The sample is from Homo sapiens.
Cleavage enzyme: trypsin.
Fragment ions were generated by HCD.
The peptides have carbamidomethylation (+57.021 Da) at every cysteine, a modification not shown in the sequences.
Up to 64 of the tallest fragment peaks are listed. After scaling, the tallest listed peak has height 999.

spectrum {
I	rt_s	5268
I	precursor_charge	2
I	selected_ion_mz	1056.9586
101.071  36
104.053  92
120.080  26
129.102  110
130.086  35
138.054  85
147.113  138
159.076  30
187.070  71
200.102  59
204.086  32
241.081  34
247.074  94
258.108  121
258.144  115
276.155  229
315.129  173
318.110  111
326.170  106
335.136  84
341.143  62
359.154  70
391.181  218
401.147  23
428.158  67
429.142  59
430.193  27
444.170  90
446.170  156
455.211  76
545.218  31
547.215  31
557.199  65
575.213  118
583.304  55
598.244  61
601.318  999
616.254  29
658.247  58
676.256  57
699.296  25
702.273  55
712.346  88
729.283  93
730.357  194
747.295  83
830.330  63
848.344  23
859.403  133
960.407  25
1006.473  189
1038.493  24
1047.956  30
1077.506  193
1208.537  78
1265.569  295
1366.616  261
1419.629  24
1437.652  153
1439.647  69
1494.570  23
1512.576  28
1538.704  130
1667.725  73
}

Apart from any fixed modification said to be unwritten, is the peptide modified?
Yes. On the peptide: deamidation on N2.

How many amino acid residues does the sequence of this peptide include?
19 residues long.

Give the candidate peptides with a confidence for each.
- MN[Deamidated]AQETATGMAFEEPIDEK	confident, 99%

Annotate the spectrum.
- 101.071: immonium Q
- 104.053: immonium M
- 120.080: immonium F
- 129.102: y1-H2O
- 130.086: y1-NH3
- 147.113: y1
- 159.076: internal TG
- 187.070: internal N[Deamidated]A
- 200.102: internal AQ
- 247.074: b2
- 258.108: internal QE
- 258.144: y2-H2O
- 276.155: y2
- 315.129: internal N[Deamidated]AQ
- 318.110: b3
- 326.170: internal PID
- 341.143: internal QET-H2O
- 359.154: internal QET
- 391.181: y3
- 428.158: b4-H2O
- 429.142: b4-NH3
- 430.193: internal AQET
- 444.170: internal N[Deamidated]AQE
- 446.170: b4
- 455.211: internal EPID
- 547.215: a5
- 557.199: b5-H2O
- 575.213: b5
- 583.304: y5-H2O
- 601.318: y5
- 658.247: b6-H2O
- 676.256: b6
- 712.346: y6-H2O
- 729.283: b7-H2O
- 730.357: y6
- 747.295: b7
- 830.330: b8-H2O
- 848.344: b8
- 859.403: y7
- 1006.473: y8
- 1047.956: parent-H2O^2
- 1077.506: y9
- 1208.537: y10
- 1265.569: y11
- 1366.616: y12
- 1419.629: y13-H2O
- 1437.652: y13
- 1494.570: b14-H2O
- 1538.704: y14
- 1667.725: y15

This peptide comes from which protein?
17S U2 SnRNP complex component HTATSF1 (HTATSF1, O43719), residues 411 to 429.

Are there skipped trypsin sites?
Zero.

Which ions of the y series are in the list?
y1, y2, y3, y5, y6, y7, y8, y9, y10, y11, y12, y13, y14 and y15.